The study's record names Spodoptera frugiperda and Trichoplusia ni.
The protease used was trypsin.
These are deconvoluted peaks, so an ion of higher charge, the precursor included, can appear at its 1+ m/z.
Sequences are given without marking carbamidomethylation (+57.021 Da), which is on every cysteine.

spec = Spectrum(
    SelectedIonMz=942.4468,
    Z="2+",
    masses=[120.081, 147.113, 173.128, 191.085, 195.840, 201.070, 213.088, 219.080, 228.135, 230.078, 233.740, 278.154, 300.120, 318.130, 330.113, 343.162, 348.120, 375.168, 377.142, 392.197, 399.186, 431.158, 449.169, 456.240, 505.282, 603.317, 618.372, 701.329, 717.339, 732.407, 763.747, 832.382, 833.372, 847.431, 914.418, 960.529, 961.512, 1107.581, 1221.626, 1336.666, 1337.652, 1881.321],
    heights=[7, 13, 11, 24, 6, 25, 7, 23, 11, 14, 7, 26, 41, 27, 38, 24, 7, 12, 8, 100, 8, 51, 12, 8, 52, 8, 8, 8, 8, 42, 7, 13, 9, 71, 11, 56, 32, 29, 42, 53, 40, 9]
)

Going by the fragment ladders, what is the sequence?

Precursor: m/z 942.4468; charge: 2+; neutral mass: 1882.879 Da.

y ladder, read from the C-terminal end, beginning with water plus a proton (19.018):
y1 147.113: +128.095 = K
y2 278.154: +131.041 = M
y3 392.197: +114.043 = N
y4 505.282: +113.085 = L/I
y5 618.372: +113.090 = L/I
y6 732.407: +114.035 = N
y7 847.431: +115.024 = D
y8 960.529: +113.098 = L/I
y9 1107.581: +147.052 = F
y10 1221.626: +114.045 = N
y11 1336.666: +115.040 = D
Going from the last y ion to the whole peptide (MH+): 547.22 = a gap of unknown composition

b ions read from the N-terminal end; the starting point is a proton (1.007):
b2 219.080: +218.073 = a gap consistent with A + M(+15.99), or M + S
b3 348.120: +129.040 = E
b4 449.169: +101.049 = T

b 449.169 plus y 1336.666 differs from the neutral mass plus two protons by 99.06 = V

Together the steps give [218.073]ETVDNFLDNLLNMK, with each open stretch written as its mass. Each L may be isoleucine.

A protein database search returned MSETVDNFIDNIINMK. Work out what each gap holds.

MS weighs 218.073, for the gap of 218.073.
Calculated mass 1882.880 Da; observed 1882.879 Da.

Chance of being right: 99%
Fragment matches: {"imm. F": 120.081, "y1": 147.113, "a2": 191.085, "b2-H2O": 201.070, "b2": 219.080, "internal-NI": 228.135, "internal-DN": 230.078, "y2": 278.154, "internal-SET-H2O": 300.120, "internal-SET": 318.130, "b3-H2O": 330.113, "internal-IDN": 343.162, "b3": 348.120, "y3-NH3": 375.168, "y3": 392.197, "b4-H2O": 431.158, "b4": 449.169, "y4": 505.282, "y5": 618.372, "y6": 732.407, "y7": 847.431, "y8": 960.529, "y9": 1107.581, "y10": 1221.626, "y11": 1336.666}